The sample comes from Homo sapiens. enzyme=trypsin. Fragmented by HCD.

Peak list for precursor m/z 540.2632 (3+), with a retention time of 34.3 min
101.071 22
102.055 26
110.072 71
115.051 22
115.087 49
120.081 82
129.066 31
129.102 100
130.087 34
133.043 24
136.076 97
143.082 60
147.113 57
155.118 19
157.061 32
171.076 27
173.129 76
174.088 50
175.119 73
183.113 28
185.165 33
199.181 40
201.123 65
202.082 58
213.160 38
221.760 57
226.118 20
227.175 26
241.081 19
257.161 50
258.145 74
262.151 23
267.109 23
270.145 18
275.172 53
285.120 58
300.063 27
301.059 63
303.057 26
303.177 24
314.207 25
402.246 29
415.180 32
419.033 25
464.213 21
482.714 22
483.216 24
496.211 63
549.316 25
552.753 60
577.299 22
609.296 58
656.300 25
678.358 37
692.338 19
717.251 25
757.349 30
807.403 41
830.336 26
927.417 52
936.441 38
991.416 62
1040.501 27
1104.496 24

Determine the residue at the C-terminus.
Lysine, K.

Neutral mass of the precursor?
Neutral mass: 1617.768 Da; formula: (m/z − 1.00728) × 3.

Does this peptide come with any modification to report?
Yes, oxidation on M8.

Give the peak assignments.
immonium Q	101.071
immonium E	102.055
immonium H	110.072
y1-18	129.102
y1-17	130.087
y1	147.113
a2	174.088
b2	202.082
y2-18	257.161
y2-17	258.145
y2	275.172
b3-18	285.120
internal-TVL	314.207
y8-64^2+	464.213
y8^2+	496.211
y9^2+	552.753
y10-64^2+	577.299
y10^2+	609.296
y5	656.300
y6	757.349
y8-64	927.417
y8	991.416
y9-64	1040.501
y9	1104.496

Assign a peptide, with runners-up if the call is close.
NSTVLLSM[+15.9949]THEDQK
P(correct): 99%

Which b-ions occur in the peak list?
b2.